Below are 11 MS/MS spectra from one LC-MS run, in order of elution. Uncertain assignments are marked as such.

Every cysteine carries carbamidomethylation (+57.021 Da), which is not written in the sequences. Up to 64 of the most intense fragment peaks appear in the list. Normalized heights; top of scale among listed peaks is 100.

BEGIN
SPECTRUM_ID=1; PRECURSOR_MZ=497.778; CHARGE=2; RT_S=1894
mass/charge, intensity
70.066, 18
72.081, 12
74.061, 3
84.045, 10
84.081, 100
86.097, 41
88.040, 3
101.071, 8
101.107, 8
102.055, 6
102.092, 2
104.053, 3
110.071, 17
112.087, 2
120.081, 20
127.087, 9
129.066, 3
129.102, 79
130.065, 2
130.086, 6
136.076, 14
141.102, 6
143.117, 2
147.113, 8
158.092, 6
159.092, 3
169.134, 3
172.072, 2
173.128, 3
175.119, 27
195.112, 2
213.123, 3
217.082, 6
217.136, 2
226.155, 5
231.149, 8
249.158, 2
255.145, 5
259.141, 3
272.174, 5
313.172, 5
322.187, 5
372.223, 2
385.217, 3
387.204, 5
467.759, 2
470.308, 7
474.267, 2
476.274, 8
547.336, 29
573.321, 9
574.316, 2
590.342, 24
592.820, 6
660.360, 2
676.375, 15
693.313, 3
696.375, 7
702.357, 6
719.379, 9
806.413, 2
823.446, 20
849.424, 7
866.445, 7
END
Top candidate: KFEPK(carb)FR (0.85) or something unlisted (0.15)
Fragment ions: 70.066: imm P, 84.045: imm E-H2O, 84.081: imm K-NH3, 101.107: a1+, 102.055: imm E, 112.087: imm R-NH3, 120.081: imm F, 158.092: y1-NH3+, 175.119: y1+, 259.141: b2-NH3+, 322.187: y2+, 387.204: b3-H2O+, 573.321: y4-NH3+, 590.342: y4+, 702.357: y5-NH3+, 719.379: y5+, 849.424: y6-NH3+, 866.445: y6+

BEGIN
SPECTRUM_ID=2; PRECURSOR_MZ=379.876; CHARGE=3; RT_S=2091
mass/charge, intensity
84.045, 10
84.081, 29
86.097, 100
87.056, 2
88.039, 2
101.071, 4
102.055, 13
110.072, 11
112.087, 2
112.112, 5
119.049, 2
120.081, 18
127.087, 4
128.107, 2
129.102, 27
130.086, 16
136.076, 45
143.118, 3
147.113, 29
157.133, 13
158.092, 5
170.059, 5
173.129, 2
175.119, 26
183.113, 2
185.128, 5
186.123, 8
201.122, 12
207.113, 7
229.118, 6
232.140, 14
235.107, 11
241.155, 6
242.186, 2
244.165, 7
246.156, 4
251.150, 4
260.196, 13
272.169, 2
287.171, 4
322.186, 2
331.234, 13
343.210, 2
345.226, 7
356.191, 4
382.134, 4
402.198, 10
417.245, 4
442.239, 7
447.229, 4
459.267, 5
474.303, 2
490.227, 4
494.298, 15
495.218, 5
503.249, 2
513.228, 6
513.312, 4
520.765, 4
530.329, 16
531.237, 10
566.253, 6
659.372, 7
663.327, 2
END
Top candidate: unknown

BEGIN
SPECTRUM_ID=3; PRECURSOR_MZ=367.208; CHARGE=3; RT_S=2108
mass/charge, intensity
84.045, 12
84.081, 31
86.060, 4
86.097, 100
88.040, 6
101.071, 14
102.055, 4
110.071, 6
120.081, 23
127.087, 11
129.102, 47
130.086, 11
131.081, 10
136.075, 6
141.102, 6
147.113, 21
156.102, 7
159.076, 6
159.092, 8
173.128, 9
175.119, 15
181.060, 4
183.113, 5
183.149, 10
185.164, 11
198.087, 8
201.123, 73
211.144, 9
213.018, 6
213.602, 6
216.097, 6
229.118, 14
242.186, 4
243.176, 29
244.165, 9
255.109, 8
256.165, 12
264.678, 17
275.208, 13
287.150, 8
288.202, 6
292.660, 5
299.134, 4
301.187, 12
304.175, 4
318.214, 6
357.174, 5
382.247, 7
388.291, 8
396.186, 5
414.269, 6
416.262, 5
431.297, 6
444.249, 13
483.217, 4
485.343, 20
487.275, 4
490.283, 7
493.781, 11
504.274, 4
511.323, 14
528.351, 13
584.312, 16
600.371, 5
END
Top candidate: DIQSGAPLK(carb)K (0.90)
Fragment ions: 84.045: imm Q-NH3, 84.081: imm K-NH3, 86.097: imm L/I, 88.040: a1+, 101.071: imm Q, 129.102: y1-H2O+, 130.086: y1-NH3+, 147.113: y1+, 198.087: int SGA-H2O, 201.123: a2+, 216.097: int SGA, 229.118: b2+, 256.165: y4-NH3++, 264.678: y4++, 301.187: y2-NH3+, 318.214: y2+, 357.174: b3+, 382.247: int PLK(carb), 414.269: y3-NH3+, 431.297: y3+, 483.217: b5-H2O+, 511.323: y4-NH3+, 528.351: y4+

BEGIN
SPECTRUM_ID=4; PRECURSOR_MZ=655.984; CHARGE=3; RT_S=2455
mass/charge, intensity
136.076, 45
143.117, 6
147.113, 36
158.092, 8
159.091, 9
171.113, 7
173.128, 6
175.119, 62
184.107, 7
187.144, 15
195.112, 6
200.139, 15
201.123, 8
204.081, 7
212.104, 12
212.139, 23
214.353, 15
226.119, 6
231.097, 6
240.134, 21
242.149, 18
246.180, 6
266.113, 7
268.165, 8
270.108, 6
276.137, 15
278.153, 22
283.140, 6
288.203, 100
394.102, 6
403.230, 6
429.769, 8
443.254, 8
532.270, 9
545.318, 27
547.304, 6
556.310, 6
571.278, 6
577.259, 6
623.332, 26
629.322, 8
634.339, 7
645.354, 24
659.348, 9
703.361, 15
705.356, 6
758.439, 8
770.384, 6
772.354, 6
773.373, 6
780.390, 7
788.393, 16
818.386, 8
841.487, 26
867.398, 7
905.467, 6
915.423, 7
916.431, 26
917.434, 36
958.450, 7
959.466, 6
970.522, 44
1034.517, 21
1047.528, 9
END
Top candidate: LQKGEFDTEEENPAVMK picked at isotope +1 (0.99)
Fragment ions: 147.113: y1+, 242.149: b2+, 278.153: y2+, 545.318: y5+, 556.310: b5+, 659.348: y6+, 770.384: y7-H2O+, 788.393: y7+, 917.434: y8+

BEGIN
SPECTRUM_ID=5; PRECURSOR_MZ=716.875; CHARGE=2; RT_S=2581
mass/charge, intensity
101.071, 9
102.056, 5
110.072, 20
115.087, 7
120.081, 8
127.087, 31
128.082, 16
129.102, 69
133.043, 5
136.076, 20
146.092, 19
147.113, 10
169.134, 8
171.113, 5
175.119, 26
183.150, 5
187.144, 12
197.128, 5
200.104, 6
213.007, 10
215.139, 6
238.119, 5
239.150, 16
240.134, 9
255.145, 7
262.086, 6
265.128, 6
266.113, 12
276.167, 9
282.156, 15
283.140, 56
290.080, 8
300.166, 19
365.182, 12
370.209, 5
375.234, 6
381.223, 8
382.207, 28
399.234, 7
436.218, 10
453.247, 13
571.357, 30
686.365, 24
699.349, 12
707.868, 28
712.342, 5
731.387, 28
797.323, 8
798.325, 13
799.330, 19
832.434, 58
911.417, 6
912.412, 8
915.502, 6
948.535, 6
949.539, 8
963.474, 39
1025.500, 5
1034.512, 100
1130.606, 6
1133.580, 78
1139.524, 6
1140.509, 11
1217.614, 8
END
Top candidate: QK(carb)VAMTCPVVTR (0.90)
Fragment ions: 101.071: a1+, 133.043: imm C(cam), 169.134: int PV-CO, 171.113: int VA, 175.119: y1+, 197.128: int PV, 262.086: int TC, 276.167: y2+, 282.156: b2-H2O+, 283.140: b2-NH3+, 300.166: b2+, 375.234: y3+, 381.223: b3-H2O+, 382.207: b3-NH3+, 399.234: b3+, 453.247: b4-NH3+, 571.357: y5+, 707.868: precursor-H2O++, 731.387: y6+, 832.434: y7+, 963.474: y8+, 1034.512: y9+, 1133.580: y10+

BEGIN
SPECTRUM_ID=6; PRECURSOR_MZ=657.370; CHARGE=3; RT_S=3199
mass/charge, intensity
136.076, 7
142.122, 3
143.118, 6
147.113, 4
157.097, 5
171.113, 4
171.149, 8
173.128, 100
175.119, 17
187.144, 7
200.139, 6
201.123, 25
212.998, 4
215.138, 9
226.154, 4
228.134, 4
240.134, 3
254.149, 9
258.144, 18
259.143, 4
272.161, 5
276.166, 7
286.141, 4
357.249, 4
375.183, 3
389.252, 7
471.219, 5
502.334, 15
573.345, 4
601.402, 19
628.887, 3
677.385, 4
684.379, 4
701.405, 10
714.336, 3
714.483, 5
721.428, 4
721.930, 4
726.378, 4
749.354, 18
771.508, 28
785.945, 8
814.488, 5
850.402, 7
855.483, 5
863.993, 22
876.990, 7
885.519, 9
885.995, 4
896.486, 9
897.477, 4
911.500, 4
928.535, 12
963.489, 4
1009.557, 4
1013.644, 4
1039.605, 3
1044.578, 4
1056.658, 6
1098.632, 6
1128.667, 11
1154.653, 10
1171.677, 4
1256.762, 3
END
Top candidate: no confident match

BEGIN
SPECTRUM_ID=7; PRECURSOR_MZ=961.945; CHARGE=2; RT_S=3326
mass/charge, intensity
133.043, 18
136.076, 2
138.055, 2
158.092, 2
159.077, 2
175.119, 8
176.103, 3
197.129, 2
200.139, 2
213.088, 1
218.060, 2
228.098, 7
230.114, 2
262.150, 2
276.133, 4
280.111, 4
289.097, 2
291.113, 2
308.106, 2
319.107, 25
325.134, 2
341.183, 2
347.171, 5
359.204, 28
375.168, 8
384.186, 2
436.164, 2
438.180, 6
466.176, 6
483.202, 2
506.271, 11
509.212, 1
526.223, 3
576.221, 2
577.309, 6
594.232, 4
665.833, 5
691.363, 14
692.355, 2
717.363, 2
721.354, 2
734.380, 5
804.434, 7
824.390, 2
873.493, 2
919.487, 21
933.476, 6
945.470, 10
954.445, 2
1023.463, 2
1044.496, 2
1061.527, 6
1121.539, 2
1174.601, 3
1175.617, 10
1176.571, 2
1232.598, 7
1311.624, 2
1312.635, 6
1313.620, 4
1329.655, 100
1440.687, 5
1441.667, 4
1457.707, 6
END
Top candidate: TGCFQPGNQEINAFPS(fo)K (0.90)
Fragment ions: 133.043: imm C(cam), 159.077: b2+, 213.088: int PS(fo), 218.060: int GC, 276.133: int FQ, 280.111: int CF-CO, 291.113: a3+, 308.106: int CF, 319.107: b3+, 341.183: y3-H2O+, 436.164: int CFQ, 438.180: a4+, 466.176: b4+, 576.221: b5-H2O+, 577.309: y5+, 594.232: b5+, 804.434: y7+, 933.476: y8+, 1044.496: y9-NH3+, 1061.527: y9+, 1232.598: y11+, 1311.624: y12-H2O+, 1312.635: y12-NH3+, 1329.655: y12+, 1440.687: y13-NH3+, 1457.707: y13+

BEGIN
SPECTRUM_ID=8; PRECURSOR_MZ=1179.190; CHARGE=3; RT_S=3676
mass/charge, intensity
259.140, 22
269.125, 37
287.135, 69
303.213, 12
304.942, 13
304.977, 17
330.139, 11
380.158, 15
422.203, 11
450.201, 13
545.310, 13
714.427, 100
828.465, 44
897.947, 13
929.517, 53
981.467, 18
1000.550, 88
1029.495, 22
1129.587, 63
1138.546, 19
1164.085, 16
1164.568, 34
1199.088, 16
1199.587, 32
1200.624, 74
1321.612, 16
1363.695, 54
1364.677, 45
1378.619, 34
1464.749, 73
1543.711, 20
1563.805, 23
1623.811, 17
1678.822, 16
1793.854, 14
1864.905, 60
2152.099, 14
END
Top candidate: SAGAYDDVDEDASSTSVADDVTYAEATNPTNVRK picked at isotope +1 (0.99)
Fragment ions: 259.140: a4+, 269.125: b4-H2O+, 287.135: b4+, 303.213: y2+, 422.203: a5+, 450.201: b5+, 714.427: y6+, 828.465: y7+, 929.517: y8+, 1000.550: y9+, 1129.587: y10+, 1199.088: y23++, 1199.587: y23++ M+1, 1200.624: y11+, 1363.695: y12+, 1378.619: y26++, 1464.749: y13+, 1563.805: y14+, 1678.822: y15+, 1793.854: y16+, 1864.905: y17+

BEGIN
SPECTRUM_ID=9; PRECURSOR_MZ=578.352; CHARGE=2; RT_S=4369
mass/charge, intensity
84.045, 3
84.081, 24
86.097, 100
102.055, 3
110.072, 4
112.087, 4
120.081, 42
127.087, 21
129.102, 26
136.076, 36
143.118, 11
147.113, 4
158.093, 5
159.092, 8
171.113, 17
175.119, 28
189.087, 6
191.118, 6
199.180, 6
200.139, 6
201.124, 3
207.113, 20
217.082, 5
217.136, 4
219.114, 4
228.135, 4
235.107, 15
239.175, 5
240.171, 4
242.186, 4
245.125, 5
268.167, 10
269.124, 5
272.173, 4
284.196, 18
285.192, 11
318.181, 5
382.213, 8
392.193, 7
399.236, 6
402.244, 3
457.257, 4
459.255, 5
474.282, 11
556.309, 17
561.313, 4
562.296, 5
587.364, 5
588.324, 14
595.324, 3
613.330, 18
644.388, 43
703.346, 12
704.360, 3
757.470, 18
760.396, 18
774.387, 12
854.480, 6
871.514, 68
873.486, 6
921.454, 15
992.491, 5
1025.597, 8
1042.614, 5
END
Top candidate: IK(carb)NIGIWLR (0.90)
Fragment ions: 86.097: imm L/I, 112.087: imm R-NH3, 143.118: int IG-CO, 158.093: y1-NH3+, 159.092: imm W, 171.113: int IG, 175.119: y1+, 200.139: int NI-CO, 228.135: int NI, 268.167: b2-NH3+, 284.196: int IGI, 285.192: b2+, 399.236: b3+, 457.257: y3-NH3+, 474.282: y3+, 587.364: y4+, 644.388: y5+, 757.470: y6+, 854.480: y7-NH3+, 871.514: y7+, 1025.597: y8-NH3+, 1042.614: y8+

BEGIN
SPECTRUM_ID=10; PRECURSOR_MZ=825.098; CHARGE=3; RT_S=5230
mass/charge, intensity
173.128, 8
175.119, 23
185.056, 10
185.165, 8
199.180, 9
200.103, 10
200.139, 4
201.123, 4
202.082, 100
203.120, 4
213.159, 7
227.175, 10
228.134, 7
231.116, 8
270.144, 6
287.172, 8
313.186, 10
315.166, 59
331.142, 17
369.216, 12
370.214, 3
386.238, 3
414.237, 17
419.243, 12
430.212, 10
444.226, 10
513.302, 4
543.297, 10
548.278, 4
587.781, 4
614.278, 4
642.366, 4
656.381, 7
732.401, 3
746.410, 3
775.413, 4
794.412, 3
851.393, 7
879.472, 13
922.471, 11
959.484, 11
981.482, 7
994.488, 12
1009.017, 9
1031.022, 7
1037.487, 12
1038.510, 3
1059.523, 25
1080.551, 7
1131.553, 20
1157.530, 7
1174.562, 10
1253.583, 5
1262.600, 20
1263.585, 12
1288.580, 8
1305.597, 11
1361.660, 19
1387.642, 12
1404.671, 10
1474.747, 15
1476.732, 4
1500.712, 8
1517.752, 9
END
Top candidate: SNLVVMAQIIVMHDFGGISK(carb)DR (0.85) or something unlisted (0.15)
Fragment ions: 173.128: int IS-CO, 175.119: y1+, 185.056: b2-NH3+, 185.165: int LV-CO, 199.180: int II-CO, 200.103: int AQ, 200.139: int NL-CO, 201.123: int IS, 202.082: b2+, 203.120: int VM-CO, 213.159: int LV, 227.175: int II, 228.134: int NL, 231.116: int VM, 287.172: a3+, 313.186: int AQI, 315.166: b3+, 331.142: int MAQ, 386.238: a4+, 414.237: b4+, 430.212: int VMAQ, 444.226: y3-NH3+, 513.302: b5+, 548.278: y4+, 587.781: y10++, 775.413: y7+, 922.471: y8+, 1037.487: y9+, 1157.530: y10-NH3+, 1174.562: y10+, 1288.580: y11-NH3+, 1305.597: y11+, 1387.642: y12-NH3+, 1404.671: y12+, 1500.712: y13-NH3+, 1517.752: y13+

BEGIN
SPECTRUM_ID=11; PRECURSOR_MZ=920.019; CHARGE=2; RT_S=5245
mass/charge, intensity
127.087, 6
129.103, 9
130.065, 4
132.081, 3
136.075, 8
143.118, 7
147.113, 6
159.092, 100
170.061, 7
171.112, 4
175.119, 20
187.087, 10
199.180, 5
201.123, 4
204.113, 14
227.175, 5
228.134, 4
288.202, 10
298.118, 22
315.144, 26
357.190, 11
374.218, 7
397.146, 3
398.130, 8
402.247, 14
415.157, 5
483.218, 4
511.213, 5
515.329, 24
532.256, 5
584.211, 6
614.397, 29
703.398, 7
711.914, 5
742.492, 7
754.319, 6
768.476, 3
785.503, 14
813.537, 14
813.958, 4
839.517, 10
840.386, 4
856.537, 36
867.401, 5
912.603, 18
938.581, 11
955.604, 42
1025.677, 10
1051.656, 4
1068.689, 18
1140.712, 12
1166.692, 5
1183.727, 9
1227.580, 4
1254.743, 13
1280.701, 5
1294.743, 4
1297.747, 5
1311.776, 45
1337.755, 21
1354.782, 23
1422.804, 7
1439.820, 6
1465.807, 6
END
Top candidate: GLWQGNDIVAK(carb)VLNLR (0.90)
Fragment ions: 143.118: a2+, 159.092: imm W, 171.112: b2+, 175.119: y1+, 228.134: int LN, 288.202: y2+, 315.144: int WQ, 357.190: b3+, 402.247: y3+, 415.157: int QGND, 515.329: y4+, 614.397: y5+, 754.319: b7-NH3+, 768.476: y6-NH3+, 785.503: y6+, 839.517: y7-NH3+, 856.537: y7+, 867.401: b8-NH3+, 938.581: y8-NH3+, 955.604: y8+, 1051.656: y9-NH3+, 1068.689: y9+, 1166.692: y10-NH3+, 1183.727: y10+, 1297.747: y11+, 1337.755: y12-NH3+, 1354.782: y12+, 1465.807: y13-NH3+

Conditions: Sample: Dreissena polymorpha. Enzymatic digestion was performed using trypsin. Spectra from Q Exactive.